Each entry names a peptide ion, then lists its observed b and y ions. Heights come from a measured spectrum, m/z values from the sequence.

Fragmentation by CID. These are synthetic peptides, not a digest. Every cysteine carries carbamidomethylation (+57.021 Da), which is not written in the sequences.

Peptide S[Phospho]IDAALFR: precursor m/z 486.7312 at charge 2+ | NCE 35
MZ:175.119 | h:21 | annotation:y(1)
MZ:253.658 | h:3 | annotation:y(4)^2+
MZ:281.090 | h:17 | annotation:b(2)
MZ:289.176 | h:1 | annotation:y(5)^2+
MZ:322.187 | h:98 | annotation:y(2)
MZ:346.690 | h:2 | annotation:y(6)^2+
MZ:396.117 | h:15 | annotation:b(3)
MZ:435.271 | h:100 | annotation:y(3)
MZ:467.154 | h:36 | annotation:b(4)
MZ:506.309 | h:70 | annotation:y(4)
MZ:538.191 | h:33 | annotation:b(5)
MZ:577.346 | h:35 | annotation:y(5)
MZ:651.275 | h:15 | annotation:b(6)
MZ:692.373 | h:73 | annotation:y(6)
MZ:798.343 | h:6 | annotation:b(7)

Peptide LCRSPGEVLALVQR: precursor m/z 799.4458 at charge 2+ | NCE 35
MZ:274.122 | h:5 | annotation:b(2)
MZ:303.178 | h:4 | annotation:y(2)
MZ:402.246 | h:12 | annotation:y(3)
MZ:430.223 | h:31 | annotation:b(3)
MZ:450.224 | h:4 | annotation:b(8)^2+
MZ:492.795 | h:5 | annotation:y(9)^2+
MZ:506.766 | h:4 | annotation:b(9)^2+
MZ:515.330 | h:13 | annotation:y(4)
MZ:517.255 | h:24 | annotation:b(4)
MZ:541.322 | h:6 | annotation:y(10)^2+
MZ:542.284 | h:17 | annotation:b(10)^2+
MZ:584.838 | h:4 | annotation:y(11)^2+
MZ:586.367 | h:21 | annotation:y(5)
MZ:598.826 | h:8 | annotation:b(11)^2+
MZ:614.308 | h:4 | annotation:b(5)
MZ:648.361 | h:2 | annotation:b(12)^2+
MZ:662.888 | h:29 | annotation:y(12)^2+
MZ:671.329 | h:11 | annotation:b(6)
MZ:699.451 | h:21 | annotation:y(6)
MZ:712.390 | h:2 | annotation:b(13)^2+
MZ:742.904 | h:13 | annotation:y(13)^2+
MZ:899.440 | h:12 | annotation:b(8)
MZ:927.562 | h:3 | annotation:y(8)
MZ:984.584 | h:17 | annotation:y(9)
MZ:1012.524 | h:16 | annotation:b(9)
MZ:1081.636 | h:100 | annotation:y(10)
MZ:1083.562 | h:25 | annotation:b(10)
MZ:1168.668 | h:92 | annotation:y(11)
MZ:1196.646 | h:27 | annotation:b(11)
MZ:1295.714 | h:17 | annotation:b(12)
MZ:1324.770 | h:3 | annotation:y(12)
MZ:1423.773 | h:31 | annotation:b(13)

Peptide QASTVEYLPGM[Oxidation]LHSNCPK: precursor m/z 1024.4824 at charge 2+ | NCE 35
MZ:388.183 | h:1 | annotation:b(4)
MZ:404.196 | h:2 | annotation:y(3)
MZ:518.239 | h:2 | annotation:y(4)
MZ:578.766 | h:3 | annotation:y(10)^2+
MZ:605.271 | h:8 | annotation:y(5)
MZ:616.294 | h:2 | annotation:b(6)
MZ:635.308 | h:1 | annotation:y(11)^2+
MZ:742.330 | h:5 | annotation:y(6)
MZ:765.867 | h:1 | annotation:b(14)^2+
MZ:779.357 | h:4 | annotation:b(7)
MZ:781.361 | h:2 | annotation:y(13)^2+
MZ:830.895 | h:2 | annotation:y(14)^2+
MZ:855.414 | h:7 | annotation:y(7)
MZ:881.419 | h:3 | annotation:y(15)^2+
MZ:892.441 | h:6 | annotation:b(8)
MZ:902.903 | h:2 | annotation:b(16)^2+
MZ:924.935 | h:4 | annotation:y(16)^2+
MZ:951.430 | h:4 | annotation:b(17)^2+
MZ:960.453 | h:16 | annotation:y(17)^2+
MZ:989.494 | h:3 | annotation:b(9)
MZ:1002.450 | h:17 | annotation:y(8)
MZ:1059.471 | h:4 | annotation:y(9)
MZ:1156.524 | h:100 | annotation:y(10)
MZ:1269.608 | h:17 | annotation:y(11)
MZ:1432.671 | h:11 | annotation:y(12)
MZ:1443.694 | h:3 | annotation:b(13)
MZ:1561.714 | h:6 | annotation:y(13)
MZ:1761.830 | h:1 | annotation:y(15)
MZ:1804.799 | h:1 | annotation:b(16)

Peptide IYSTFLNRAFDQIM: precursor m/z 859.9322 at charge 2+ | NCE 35
MZ:263.142 | h:3 | annotation:y(2)
MZ:391.201 | h:5 | annotation:y(3)
MZ:506.228 | h:5 | annotation:y(4)
MZ:607.322 | h:2 | annotation:b(10)^2+
MZ:612.303 | h:3 | annotation:b(5)
MZ:653.296 | h:4 | annotation:y(5)
MZ:664.835 | h:5 | annotation:b(11)^2+
MZ:721.858 | h:3 | annotation:y(12)^2+
MZ:724.333 | h:8 | annotation:y(6)
MZ:725.387 | h:5 | annotation:b(6)
MZ:728.865 | h:58 | annotation:b(12)^2+
MZ:785.407 | h:100 | annotation:b(13)^2+
MZ:803.390 | h:2 | annotation:y(13)^2+
MZ:839.430 | h:2 | annotation:b(7)
MZ:880.435 | h:5 | annotation:y(7)
MZ:994.477 | h:9 | annotation:y(8)
MZ:995.531 | h:16 | annotation:b(8)
MZ:1066.568 | h:18 | annotation:b(9)
MZ:1107.562 | h:8 | annotation:y(9)
MZ:1213.636 | h:36 | annotation:b(10)
MZ:1254.630 | h:3 | annotation:y(10)
MZ:1328.663 | h:13 | annotation:b(11)
MZ:1355.678 | h:2 | annotation:y(11)
MZ:1442.710 | h:4 | annotation:y(12)
MZ:1456.722 | h:16 | annotation:b(12)

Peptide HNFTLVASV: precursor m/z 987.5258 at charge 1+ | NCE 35
MZ:399.178 | h:6 | annotation:b(3)
MZ:500.225 | h:6 | annotation:b(4)
MZ:613.309 | h:28 | annotation:b(5)
MZ:712.378 | h:91 | annotation:b(6)
MZ:736.424 | h:3 | annotation:y(7)
MZ:783.415 | h:100 | annotation:b(7)
MZ:850.467 | h:2 | annotation:y(8)
MZ:870.447 | h:69 | annotation:b(8)

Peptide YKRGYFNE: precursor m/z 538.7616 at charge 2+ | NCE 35
MZ:262.103 | h:21 | annotation:y(2)
MZ:292.166 | h:4 | annotation:b(2)
MZ:334.679 | h:2 | annotation:b(5)^2+
MZ:393.182 | h:2 | annotation:y(6)^2+
MZ:408.214 | h:22 | annotation:b(6)^2+
MZ:409.172 | h:7 | annotation:y(3)
MZ:448.267 | h:22 | annotation:b(3)
MZ:457.230 | h:20 | annotation:y(7)^2+
MZ:465.235 | h:100 | annotation:b(7)^2+
MZ:505.288 | h:3 | annotation:b(4)
MZ:629.257 | h:2 | annotation:y(5)
MZ:668.352 | h:19 | annotation:b(5)
MZ:785.358 | h:19 | annotation:y(6)
MZ:815.420 | h:50 | annotation:b(6)
MZ:913.453 | h:4 | annotation:y(7)
MZ:929.463 | h:23 | annotation:b(7)

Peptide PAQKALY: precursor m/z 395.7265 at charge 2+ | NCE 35
MZ:169.097 | h:9 | annotation:b(2)
MZ:182.081 | h:61 | annotation:y(1)
MZ:248.648 | h:2 | annotation:b(5)^2+
MZ:295.165 | h:8 | annotation:y(2)
MZ:297.156 | h:8 | annotation:b(3)
MZ:305.190 | h:24 | annotation:b(6)^2+
MZ:311.682 | h:2 | annotation:y(5)^2+
MZ:366.202 | h:1 | annotation:y(3)
MZ:425.251 | h:6 | annotation:b(4)
MZ:494.297 | h:8 | annotation:y(4)
MZ:496.288 | h:6 | annotation:b(5)
MZ:609.372 | h:100 | annotation:b(6)
MZ:622.356 | h:19 | annotation:y(5)
MZ:693.393 | h:15 | annotation:y(6)

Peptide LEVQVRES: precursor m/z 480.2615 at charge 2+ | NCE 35
MZ:235.092 | h:3 | annotation:y(2)
MZ:243.134 | h:67 | annotation:b(2)
MZ:342.202 | h:16 | annotation:b(3)
MZ:359.198 | h:23 | annotation:y(6)^2+
MZ:363.219 | h:3 | annotation:b(6)^2+
MZ:391.194 | h:30 | annotation:y(3)
MZ:423.719 | h:6 | annotation:y(7)^2+
MZ:427.740 | h:28 | annotation:b(7)^2+
MZ:470.261 | h:16 | annotation:b(4)
MZ:490.262 | h:28 | annotation:y(4)
MZ:569.329 | h:11 | annotation:b(5)
MZ:618.321 | h:44 | annotation:y(5)
MZ:717.389 | h:100 | annotation:y(6)
MZ:725.430 | h:13 | annotation:b(6)
MZ:846.432 | h:5 | annotation:y(7)
MZ:854.473 | h:2 | annotation:b(7)

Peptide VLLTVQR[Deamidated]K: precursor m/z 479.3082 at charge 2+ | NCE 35
MZ:147.113 | h:7 | annotation:y(1)
MZ:213.160 | h:54 | annotation:b(2)
MZ:304.198 | h:12 | annotation:y(2)
MZ:326.244 | h:24 | annotation:b(3)
MZ:373.232 | h:38 | annotation:y(6)^2+
MZ:406.255 | h:3 | annotation:b(7)^2+
MZ:427.292 | h:16 | annotation:b(4)
MZ:429.774 | h:11 | annotation:y(7)^2+
MZ:432.257 | h:35 | annotation:y(3)
MZ:526.360 | h:13 | annotation:b(5)
MZ:531.325 | h:20 | annotation:y(4)
MZ:632.373 | h:62 | annotation:y(5)
MZ:654.419 | h:9 | annotation:b(6)
MZ:745.457 | h:100 | annotation:y(6)
MZ:811.504 | h:56 | annotation:b(7)
MZ:858.541 | h:2 | annotation:y(7)

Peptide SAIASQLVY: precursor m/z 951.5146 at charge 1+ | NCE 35
MZ:343.198 | h:1 | annotation:b(4)
MZ:394.234 | h:1 | annotation:y(3)
MZ:522.292 | h:4 | annotation:y(4)
MZ:558.288 | h:8 | annotation:b(6)
MZ:609.324 | h:2 | annotation:y(5)
MZ:671.372 | h:37 | annotation:b(7)
MZ:680.361 | h:2 | annotation:y(6)
MZ:770.441 | h:100 | annotation:b(8)
MZ:793.445 | h:2 | annotation:y(7)